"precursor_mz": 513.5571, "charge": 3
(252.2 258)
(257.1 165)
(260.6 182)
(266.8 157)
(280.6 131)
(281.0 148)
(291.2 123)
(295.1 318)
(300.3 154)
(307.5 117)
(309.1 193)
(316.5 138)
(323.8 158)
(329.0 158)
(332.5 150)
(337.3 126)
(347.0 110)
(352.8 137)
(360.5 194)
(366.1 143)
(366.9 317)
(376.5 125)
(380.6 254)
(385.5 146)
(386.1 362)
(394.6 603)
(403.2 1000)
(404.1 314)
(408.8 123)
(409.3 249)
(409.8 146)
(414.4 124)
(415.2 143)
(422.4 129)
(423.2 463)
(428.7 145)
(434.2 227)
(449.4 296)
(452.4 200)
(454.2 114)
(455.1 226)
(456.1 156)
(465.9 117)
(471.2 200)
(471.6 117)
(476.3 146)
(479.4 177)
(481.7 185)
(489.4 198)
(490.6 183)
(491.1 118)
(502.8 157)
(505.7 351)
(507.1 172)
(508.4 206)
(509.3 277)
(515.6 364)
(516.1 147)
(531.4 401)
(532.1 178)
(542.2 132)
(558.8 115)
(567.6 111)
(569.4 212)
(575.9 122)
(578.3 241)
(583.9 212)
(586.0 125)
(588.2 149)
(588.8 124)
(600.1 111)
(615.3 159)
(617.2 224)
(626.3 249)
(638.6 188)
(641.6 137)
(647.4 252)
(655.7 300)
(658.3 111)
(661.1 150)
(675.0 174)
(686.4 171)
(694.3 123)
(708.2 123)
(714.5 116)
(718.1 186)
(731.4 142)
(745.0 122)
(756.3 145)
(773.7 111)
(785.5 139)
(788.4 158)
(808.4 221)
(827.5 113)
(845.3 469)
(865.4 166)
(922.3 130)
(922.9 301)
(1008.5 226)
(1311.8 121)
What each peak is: [(403.2, "y(5)"), (531.4, "y(6)"), (694.3, "y(7)"), (808.4, "y(9)"), (865.4, "y(10)"), (558.8, "y(13)²⁺"), (655.7, "y(15)²⁺"), (788.4, "b(11)"), (394.6, "b(11)²⁺"), (845.3, "b(12)"), (1008.5, "b(13)"), (366.1, "b(5) or b(10)²⁺"), (423.2, "b(6) or b(12)²⁺"), (404.1, "y(5) isotope")]
Peptide call: GGGGHGGHGGGGYQGGGGR
Confidence: 99%
Molecular formula: C60H87N27O22 | Bond coverage: 8 of 18 | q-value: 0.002 | Order not fixed by the main ion series: H5-G6, G7-G9, G15-R19

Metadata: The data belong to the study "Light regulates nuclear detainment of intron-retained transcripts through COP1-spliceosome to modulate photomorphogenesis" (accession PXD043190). The analysed material came from Arabidopsis thaliana. Recorded for this sample: genotype: DCS5 overexpression (YFP tag); treatment: immunoprecipitation bait DCS5 (YFP tag). Protein cleavage by trypsin. Acquired on Orbitrap Fusion with HCD. MS2 resolution: low (0.5 m/z tolerance).